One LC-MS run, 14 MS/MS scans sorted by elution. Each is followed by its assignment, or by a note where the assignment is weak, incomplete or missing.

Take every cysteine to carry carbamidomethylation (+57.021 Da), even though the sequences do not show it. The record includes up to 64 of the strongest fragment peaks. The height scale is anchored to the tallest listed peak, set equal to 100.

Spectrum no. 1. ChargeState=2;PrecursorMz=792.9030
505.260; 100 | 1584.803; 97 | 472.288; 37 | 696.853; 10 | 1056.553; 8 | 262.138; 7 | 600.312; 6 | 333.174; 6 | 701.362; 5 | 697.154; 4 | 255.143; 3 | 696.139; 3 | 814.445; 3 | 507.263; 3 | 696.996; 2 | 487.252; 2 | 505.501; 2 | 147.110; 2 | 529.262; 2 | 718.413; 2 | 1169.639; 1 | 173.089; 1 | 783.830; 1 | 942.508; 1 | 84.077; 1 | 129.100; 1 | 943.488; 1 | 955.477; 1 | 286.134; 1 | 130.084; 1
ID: EASGAINQITPQEAR
Confidence: fairly high, 90%
Residues the ladder does not order: E1-A5, P11-R15
Marked peaks: b6+ = 529.26, y5+ = 600.31, y6+ = 701.36, y7+ = 814.45, y8+ = 942.51, y9+ = 1056.55, y10+ = 1169.64, precursor+ = 1584.80

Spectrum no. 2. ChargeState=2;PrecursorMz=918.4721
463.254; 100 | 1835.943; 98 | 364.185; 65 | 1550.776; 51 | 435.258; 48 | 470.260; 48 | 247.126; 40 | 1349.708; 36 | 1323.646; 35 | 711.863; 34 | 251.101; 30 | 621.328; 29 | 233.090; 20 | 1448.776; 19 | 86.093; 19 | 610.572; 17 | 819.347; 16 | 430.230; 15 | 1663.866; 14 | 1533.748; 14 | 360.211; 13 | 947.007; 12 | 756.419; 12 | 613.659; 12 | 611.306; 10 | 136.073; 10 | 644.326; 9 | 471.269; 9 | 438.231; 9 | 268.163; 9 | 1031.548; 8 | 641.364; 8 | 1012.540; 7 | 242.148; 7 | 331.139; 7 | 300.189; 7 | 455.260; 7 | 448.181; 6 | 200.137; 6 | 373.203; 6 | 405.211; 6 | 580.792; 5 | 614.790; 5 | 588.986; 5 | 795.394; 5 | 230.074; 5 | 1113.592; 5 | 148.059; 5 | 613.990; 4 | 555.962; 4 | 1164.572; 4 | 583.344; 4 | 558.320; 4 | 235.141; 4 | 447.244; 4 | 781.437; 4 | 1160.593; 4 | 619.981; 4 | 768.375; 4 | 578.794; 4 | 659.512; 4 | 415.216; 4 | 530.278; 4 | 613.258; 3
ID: ATIQVYEDTSGIKPGEK
Confidence: high, 99%
Taxon: Cuniculiplasma divulgatum | Residues the ladder does not order: A1-T2, D8-I12, P14-K17
Marked peaks: b3-H2O+ = 268.16, y4+ = 430.23, y5+ = 558.32, y11++ = 580.79, y13++ = 711.86, y10+ = 1031.55, y11+ = 1160.59, y12+ = 1323.65, y14-NH3+ = 1533.75, y14+ = 1550.78, y15+ = 1663.87, precursor+ = 1835.94

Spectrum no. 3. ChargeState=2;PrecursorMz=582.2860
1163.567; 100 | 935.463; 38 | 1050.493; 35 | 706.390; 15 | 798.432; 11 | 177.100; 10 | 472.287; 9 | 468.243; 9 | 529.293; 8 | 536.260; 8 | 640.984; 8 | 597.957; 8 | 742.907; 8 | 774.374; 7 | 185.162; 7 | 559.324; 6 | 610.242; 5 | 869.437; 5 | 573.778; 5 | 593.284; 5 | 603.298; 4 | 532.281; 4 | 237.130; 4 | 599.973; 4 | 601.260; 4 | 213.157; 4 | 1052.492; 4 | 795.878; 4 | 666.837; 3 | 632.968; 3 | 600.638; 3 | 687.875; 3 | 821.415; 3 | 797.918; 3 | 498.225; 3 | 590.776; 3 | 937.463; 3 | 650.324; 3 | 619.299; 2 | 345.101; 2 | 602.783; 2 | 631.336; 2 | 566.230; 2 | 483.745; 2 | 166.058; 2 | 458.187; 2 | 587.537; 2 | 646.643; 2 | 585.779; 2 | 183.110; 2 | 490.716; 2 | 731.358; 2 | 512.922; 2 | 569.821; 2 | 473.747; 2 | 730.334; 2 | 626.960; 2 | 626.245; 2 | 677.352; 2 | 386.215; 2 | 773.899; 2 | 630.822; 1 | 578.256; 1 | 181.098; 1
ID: IDGGDFSPTVR
Confidence: high, 99%
Residues the ladder does not order: P8-R11
Marked peaks: b5+ = 458.19, y4+ = 472.29, y5+ = 559.32, precursor-NH3++ = 573.78, y6+ = 706.39, y7+ = 821.42, y9+ = 935.46, y10+ = 1050.49, precursor+ = 1163.57

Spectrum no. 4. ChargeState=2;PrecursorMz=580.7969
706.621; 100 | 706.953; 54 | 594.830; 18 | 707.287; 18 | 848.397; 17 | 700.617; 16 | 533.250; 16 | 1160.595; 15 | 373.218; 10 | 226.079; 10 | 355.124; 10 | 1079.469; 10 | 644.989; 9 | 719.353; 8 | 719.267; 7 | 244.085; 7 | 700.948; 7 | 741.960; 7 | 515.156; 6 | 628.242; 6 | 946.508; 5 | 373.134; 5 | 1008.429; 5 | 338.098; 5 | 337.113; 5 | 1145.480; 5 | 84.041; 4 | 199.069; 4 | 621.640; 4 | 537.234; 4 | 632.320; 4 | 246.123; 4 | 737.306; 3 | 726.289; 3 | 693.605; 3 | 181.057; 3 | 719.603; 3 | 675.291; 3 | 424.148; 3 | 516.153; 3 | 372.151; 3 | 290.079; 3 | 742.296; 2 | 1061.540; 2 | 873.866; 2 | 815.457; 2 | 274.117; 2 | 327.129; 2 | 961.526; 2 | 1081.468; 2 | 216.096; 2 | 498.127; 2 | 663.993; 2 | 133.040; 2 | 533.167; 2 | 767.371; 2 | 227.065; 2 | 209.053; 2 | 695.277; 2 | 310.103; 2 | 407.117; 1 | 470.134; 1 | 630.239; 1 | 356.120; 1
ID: VDMDNVQIVK
Confidence: fairly high, 90%
Residues the ladder does not order: D4-K10
Marked peaks: y7+ = 815.46, y8+ = 946.51, y9+ = 1061.54, precursor+ = 1160.60

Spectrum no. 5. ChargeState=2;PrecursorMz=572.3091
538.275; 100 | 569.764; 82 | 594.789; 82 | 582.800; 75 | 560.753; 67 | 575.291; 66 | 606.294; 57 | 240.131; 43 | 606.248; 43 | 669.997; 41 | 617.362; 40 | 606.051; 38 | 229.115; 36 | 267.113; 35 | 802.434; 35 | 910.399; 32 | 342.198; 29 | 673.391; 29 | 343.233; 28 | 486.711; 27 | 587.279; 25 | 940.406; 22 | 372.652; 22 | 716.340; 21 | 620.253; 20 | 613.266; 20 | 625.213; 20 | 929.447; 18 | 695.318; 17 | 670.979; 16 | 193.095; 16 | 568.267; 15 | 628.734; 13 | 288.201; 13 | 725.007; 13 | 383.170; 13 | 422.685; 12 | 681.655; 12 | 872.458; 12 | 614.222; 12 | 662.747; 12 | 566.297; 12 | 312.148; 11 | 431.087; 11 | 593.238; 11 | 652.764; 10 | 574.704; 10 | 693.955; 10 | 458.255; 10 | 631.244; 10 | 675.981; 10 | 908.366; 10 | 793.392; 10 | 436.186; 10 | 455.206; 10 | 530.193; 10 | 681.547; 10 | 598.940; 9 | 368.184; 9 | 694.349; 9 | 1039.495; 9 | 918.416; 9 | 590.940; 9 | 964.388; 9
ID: DILEAASTPVK
Confidence: fairly high, 90%
Residues the ladder does not order: D1-I2, A5-T8, P9-K11
Marked peaks: b2+ = 229.12, b3+ = 342.20, y3+ = 343.23, y9++ = 458.26, y7+ = 673.39, y8+ = 802.43

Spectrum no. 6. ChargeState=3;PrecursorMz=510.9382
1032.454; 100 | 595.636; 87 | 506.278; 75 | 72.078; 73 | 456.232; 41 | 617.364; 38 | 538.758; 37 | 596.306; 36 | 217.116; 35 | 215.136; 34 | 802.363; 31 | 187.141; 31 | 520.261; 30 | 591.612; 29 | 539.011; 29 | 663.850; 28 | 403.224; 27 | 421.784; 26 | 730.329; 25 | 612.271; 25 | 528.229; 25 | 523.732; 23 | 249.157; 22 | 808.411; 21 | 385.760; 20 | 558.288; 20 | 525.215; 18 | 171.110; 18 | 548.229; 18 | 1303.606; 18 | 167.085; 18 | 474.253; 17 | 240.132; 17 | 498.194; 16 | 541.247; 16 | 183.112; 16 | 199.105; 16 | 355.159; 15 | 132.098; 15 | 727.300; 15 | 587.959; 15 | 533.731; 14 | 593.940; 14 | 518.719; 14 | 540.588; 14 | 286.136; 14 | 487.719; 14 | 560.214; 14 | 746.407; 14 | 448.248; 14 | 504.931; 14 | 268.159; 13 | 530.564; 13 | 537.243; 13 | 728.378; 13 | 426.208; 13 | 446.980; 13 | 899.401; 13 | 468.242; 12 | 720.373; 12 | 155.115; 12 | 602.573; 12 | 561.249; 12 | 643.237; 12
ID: EKDIEVAETIIDR
Confidence: fairly high, 90%
Taxon: Cuniculiplasma divulgatum | Residues the ladder does not order: E1-A7, T9-I10, I11-R13
Marked peaks: b2-H2O+ = 240.13, b3-H2O+ = 355.16, y3+ = 403.22, b4-H2O+ = 468.24, precursor-H2O+++ = 504.93, y5+ = 617.36, y6+ = 746.41

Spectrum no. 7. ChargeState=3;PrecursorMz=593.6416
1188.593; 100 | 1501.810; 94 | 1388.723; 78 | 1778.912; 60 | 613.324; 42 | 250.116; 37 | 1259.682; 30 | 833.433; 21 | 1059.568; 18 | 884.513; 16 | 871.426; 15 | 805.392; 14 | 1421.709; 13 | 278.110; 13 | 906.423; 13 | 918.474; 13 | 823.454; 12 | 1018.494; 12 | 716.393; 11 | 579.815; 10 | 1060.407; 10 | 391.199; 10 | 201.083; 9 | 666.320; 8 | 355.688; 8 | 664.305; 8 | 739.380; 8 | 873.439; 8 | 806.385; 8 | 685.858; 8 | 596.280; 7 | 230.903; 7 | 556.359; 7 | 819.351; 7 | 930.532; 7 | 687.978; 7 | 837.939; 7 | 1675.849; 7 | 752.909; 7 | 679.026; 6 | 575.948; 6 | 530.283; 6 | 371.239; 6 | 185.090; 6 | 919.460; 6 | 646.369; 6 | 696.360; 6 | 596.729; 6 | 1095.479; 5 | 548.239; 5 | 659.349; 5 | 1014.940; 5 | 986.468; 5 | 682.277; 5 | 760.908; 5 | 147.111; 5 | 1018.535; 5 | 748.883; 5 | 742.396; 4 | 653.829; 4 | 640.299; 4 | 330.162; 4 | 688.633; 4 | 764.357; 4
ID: NYIETVETLCGKPVR
Confidence: high, 99%
Taxon: Cuniculiplasma divulgatum | Residues the ladder does not order: N1-Y2, T8-L9, G11-K12, P13-R15
Marked peaks: a2+ = 250.12, b2+ = 278.11, y3+ = 371.24, b3+ = 391.20, y9++ = 530.28, y5+ = 556.36, y10++ = 579.82, y12-H2O++ = 685.86, y6+ = 716.39, y13-H2O++ = 742.40, y8+ = 930.53, y9+ = 1059.57, y11+ = 1259.68, y12+ = 1388.72, y13+ = 1501.81, precursor+ = 1778.91

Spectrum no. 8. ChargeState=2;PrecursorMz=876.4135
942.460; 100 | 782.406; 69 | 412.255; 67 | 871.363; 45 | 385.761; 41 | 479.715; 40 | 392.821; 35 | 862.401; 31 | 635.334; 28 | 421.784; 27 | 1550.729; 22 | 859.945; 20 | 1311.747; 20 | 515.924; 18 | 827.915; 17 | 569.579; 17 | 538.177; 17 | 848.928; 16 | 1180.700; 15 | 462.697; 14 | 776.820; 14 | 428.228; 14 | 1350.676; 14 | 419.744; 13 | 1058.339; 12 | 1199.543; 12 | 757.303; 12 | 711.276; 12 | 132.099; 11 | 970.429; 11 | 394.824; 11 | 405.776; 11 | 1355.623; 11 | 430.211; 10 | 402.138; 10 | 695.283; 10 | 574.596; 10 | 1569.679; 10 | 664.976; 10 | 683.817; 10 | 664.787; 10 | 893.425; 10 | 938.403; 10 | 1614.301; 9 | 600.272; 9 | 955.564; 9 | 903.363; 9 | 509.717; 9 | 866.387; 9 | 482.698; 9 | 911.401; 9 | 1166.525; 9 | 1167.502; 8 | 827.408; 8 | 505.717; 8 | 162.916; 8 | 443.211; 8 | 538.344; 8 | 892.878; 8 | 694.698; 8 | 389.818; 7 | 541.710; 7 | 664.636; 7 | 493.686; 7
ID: VHEDFENVFSNLSSK
Confidence: fairly high, 90%
Residues the ladder does not order: V1-E6, S10-K15
Marked peaks: y6+ = 635.33, b6+ = 757.30, y7+ = 782.41, b7+ = 871.36, b8+ = 970.43

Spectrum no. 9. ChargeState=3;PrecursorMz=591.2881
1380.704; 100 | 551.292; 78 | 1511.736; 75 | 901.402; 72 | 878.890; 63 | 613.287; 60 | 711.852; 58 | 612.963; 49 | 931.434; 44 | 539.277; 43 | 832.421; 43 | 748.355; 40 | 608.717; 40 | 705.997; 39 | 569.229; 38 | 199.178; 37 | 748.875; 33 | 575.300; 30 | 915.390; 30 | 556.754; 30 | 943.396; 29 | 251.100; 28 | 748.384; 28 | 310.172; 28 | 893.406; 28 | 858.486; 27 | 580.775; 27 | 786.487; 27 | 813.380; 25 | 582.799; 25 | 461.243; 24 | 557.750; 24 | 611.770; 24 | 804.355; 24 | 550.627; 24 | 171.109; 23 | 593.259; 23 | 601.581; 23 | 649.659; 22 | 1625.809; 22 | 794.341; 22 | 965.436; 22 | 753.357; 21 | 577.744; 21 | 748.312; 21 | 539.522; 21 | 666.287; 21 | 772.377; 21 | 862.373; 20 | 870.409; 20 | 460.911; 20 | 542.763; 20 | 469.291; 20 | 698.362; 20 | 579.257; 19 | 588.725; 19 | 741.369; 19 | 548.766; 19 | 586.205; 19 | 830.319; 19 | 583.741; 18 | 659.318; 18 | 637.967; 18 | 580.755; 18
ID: EFDPDREDVFLVYK
Confidence: fairly high, 90%
Residues the ladder does not order: E1-F2, P4-V12
Marked peaks: y2+ = 310.17, y11+++ = 460.91, y11+++ M+1 = 461.24, b5-H2O+ = 586.21, y12++ = 748.38, b13++ = 813.38, y11+ = 1380.70, y13-NH3+ = 1625.81

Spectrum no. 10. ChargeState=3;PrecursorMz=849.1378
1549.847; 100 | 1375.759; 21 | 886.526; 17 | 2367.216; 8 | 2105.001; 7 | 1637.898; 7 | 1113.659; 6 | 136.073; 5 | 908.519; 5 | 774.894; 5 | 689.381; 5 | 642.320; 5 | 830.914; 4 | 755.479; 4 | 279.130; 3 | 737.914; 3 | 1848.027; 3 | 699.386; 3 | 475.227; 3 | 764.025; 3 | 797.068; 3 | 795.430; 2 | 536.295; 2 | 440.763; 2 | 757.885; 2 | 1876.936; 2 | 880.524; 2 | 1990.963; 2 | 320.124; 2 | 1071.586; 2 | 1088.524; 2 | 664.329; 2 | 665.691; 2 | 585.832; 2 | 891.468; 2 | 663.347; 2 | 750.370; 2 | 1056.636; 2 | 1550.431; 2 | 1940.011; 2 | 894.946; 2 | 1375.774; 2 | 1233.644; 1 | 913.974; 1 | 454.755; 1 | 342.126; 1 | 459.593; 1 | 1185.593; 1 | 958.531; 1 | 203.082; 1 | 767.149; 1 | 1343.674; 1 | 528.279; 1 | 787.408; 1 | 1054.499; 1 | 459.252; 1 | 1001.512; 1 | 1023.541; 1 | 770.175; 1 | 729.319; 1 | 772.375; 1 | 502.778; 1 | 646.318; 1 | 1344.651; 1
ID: IREELGPIYVPDEIHIVNTLPK
Confidence: fairly high, 90%
Taxon: Cuniculiplasma divulgatum | Residues the ladder does not order: I1-E4, L5-G6, P11-K22
Marked peaks: b4+ = 528.28, b9++ = 536.30, b10++ = 585.83, y13++ = 737.91, b7+ = 795.43, a8+ = 880.52, b8+ = 908.52, b9+ = 1071.59, y12+ = 1375.76, y14+ = 1637.90, y16+ = 1848.03

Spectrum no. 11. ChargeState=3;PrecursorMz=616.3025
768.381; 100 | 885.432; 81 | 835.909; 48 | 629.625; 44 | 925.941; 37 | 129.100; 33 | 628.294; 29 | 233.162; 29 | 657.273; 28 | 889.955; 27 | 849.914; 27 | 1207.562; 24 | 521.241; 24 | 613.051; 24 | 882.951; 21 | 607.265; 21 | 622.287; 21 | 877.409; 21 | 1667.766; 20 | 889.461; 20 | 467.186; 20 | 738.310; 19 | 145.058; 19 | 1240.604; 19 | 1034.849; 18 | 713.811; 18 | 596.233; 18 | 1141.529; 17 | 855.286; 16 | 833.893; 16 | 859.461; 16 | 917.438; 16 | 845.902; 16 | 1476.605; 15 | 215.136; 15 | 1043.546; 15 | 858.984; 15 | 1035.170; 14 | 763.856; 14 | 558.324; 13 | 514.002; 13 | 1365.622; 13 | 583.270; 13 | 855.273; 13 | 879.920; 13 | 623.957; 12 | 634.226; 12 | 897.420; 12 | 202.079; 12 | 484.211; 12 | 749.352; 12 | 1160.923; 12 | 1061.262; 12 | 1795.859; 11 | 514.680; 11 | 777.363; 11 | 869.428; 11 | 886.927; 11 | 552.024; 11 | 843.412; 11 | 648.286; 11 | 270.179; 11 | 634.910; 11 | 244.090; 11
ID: GVDPGTIIDQIMGNSSDK
Confidence: low, 60%
Marked peaks: y6+ = 607.27, y7+ = 738.31, y16++ = 845.90, y17-NH3++ = 886.93, y11+ = 1207.56

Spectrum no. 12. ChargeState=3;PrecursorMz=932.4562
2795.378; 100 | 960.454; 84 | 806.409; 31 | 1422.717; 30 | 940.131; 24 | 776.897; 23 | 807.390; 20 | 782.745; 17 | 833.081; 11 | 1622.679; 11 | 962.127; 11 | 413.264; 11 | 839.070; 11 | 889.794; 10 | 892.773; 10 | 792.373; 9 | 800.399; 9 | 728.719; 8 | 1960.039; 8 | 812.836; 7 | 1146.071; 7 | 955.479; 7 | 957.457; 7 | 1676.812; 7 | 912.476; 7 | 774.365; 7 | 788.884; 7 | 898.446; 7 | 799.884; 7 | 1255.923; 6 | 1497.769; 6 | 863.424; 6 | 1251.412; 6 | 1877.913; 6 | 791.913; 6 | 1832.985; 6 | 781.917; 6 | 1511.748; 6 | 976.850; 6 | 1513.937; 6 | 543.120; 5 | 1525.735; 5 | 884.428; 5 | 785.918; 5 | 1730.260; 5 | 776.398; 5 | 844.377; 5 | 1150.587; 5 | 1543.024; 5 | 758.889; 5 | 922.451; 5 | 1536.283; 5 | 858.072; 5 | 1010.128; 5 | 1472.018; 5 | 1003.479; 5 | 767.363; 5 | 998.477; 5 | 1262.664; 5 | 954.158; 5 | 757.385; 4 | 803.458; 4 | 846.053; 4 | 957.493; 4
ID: ENIDSADVIISTSGMLDGGPALSYIEK
Confidence: low, 60%
Marked peaks: b8+ = 844.38, y17++ = 863.42, b9+ = 957.46, y12+ = 1262.66, precursor+ = 2795.38

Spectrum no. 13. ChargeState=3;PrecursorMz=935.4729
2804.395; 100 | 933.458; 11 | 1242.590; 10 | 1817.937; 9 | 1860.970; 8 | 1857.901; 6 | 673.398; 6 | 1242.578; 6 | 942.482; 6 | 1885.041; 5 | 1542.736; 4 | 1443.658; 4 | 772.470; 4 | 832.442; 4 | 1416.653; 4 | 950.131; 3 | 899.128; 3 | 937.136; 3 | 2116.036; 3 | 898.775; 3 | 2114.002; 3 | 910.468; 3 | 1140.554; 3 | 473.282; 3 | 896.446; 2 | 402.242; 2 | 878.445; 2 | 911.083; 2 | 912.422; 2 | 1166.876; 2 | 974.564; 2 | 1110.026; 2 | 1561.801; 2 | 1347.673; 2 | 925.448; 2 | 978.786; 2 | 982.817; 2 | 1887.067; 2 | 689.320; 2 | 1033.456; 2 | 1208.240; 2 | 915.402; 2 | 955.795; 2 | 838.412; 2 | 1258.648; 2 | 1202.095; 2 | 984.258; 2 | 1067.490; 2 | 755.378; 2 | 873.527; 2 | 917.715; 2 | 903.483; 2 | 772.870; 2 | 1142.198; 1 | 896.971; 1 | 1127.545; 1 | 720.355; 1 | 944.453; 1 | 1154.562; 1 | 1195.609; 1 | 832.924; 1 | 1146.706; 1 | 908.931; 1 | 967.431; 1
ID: TVEDIMTENPLTIDEETTVSLALNR
Confidence: fairly high, 90%
Taxon: Cuniculiplasma divulgatum | Residues the ladder does not order: T1-M6, T7-N9, P10-L11, T12-I13, D14-E16, S20-L21, L23-R25
Marked peaks: y3+ = 402.24, y4+ = 473.28, y6+ = 673.40, b6+ = 689.32, y7+ = 772.47, y8+ = 873.53, y9+ = 974.56, b9+ = 1033.46, y12+ = 1347.67, y14+ = 1561.80, b19-H2O+ = 2114.00, y19+ = 2116.04, precursor+ = 2804.40

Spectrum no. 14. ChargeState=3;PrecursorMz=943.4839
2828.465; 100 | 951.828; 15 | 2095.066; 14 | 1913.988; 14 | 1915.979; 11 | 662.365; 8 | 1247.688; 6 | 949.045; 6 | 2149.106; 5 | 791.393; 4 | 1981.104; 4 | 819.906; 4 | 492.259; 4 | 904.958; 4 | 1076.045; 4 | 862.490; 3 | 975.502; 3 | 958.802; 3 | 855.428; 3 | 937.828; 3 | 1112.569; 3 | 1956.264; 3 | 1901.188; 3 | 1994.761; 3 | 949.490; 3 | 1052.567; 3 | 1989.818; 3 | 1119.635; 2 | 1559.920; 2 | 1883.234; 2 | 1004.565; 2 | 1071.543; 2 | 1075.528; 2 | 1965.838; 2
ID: ELESSSPAPGGGSAAALVGAVSASLGLMVSR
Confidence: low, 60%
Marked peaks: y4+ = 492.26, y6+ = 662.37, y8+ = 862.49, precursor-NH3+++ = 937.83, y11+ = 1119.64, y13+ = 1247.69, y22-NH3+ = 1913.99, b25-H2O+ = 2149.11, precursor+ = 2828.47

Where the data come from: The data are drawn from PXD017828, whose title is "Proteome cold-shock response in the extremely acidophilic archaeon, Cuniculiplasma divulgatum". This sample is of Cuniculiplasma divulgatum origin. Experimental condition: strain: S5 (JCM 30642T); material: cells; medium: modified DSMZ medium 88. The enzyme used for digestion was trypsin.